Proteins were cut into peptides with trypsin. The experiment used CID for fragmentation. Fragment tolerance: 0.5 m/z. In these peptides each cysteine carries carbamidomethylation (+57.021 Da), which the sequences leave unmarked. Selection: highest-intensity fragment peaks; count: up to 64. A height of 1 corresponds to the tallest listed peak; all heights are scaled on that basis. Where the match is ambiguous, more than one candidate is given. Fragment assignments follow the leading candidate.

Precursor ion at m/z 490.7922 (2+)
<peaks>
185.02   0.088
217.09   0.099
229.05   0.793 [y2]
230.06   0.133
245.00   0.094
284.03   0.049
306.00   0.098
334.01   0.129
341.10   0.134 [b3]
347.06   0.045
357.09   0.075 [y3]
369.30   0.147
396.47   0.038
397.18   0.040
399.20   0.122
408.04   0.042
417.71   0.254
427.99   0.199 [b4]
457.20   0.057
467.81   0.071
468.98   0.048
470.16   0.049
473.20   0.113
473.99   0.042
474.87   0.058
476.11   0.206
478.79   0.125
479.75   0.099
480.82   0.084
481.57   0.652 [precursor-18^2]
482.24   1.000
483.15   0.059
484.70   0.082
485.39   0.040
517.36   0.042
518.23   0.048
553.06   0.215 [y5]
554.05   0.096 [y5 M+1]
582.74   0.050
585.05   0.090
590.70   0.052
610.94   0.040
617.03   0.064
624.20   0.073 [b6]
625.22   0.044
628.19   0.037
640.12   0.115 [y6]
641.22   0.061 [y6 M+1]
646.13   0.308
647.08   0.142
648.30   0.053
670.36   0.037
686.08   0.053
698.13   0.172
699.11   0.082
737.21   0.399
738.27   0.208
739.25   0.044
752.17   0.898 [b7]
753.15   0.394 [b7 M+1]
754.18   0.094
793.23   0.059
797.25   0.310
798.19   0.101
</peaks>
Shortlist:
#1 IQVSPVQPL - 0.85
#2 something else - 0.15
Calculated mass: 979.5702 Da
Mass error: -0.4 ppm
Bonds covered: 4 of 8
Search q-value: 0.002
Stretches of unproven order: I1-V3, P5-V6, P8-L9